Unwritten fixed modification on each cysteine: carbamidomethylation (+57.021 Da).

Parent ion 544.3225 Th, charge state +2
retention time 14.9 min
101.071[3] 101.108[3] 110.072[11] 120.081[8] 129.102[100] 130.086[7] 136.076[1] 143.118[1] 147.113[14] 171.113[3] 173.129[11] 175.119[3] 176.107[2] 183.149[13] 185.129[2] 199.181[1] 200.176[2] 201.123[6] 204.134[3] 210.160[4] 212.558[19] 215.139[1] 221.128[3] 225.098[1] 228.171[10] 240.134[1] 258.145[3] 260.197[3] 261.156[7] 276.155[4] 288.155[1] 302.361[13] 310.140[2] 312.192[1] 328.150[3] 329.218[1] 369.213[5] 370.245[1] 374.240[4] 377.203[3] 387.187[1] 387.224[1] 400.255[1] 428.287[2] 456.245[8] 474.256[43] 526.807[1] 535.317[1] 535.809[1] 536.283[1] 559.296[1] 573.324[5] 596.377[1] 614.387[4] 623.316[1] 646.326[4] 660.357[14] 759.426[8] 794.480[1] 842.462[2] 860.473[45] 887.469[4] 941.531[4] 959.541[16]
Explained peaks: 147.113 (y1+ +K), 276.155 (y2+ +E), 377.203 (y3+ +T), 474.256 (y4+ +P), 573.324 (y5+ +V), 660.357 (y6+ +S), 759.426 (y7+ +V), 860.473 (y8+ +T), 959.541 (y9+ +V), 228.171 (b2+ +KV), 329.218 (b3+ +T), 428.287 (b4+ +V), 614.387 (b6+ +SV), 941.531 (b9+ +PTE), 129.102 (y1-H2O+), 130.086 (y1-NH3+), 258.145 (y2-H2O+), 456.245 (y4-H2O+), 842.462 (y8-H2O+), 210.160 (b2-H2O+), 312.192 (b3-NH3+), 596.377 (b6-H2O+), 794.480 (b8-H2O+), 101.108 (a1+), 200.176 (a2+), 535.317 (p-H2O++), 535.809 (p-NH3++), 173.129 (internal-VT-CO), 201.123 (internal-VT), 288.155 (internal-TVS), 310.140 (internal-PTE-H2O), 328.150 (internal-PTE), 387.224 (internal-VTVS)
Matches: {"KVTVSVPTEK": "secure"}
Mods: none
Formula: C48H86N12O16
Precursor mass error: +1.8 ppm
Source protein: Trigger factor (tig, Q5ZUD8)
Location: 14-23
Species: Legionella pneumophila
Residues the ladder does not order: none

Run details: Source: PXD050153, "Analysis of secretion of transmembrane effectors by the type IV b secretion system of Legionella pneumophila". Species: Legionella pneumophila. Protease: trypsin. Fragmentation: HCD; instrument: Q Exactive.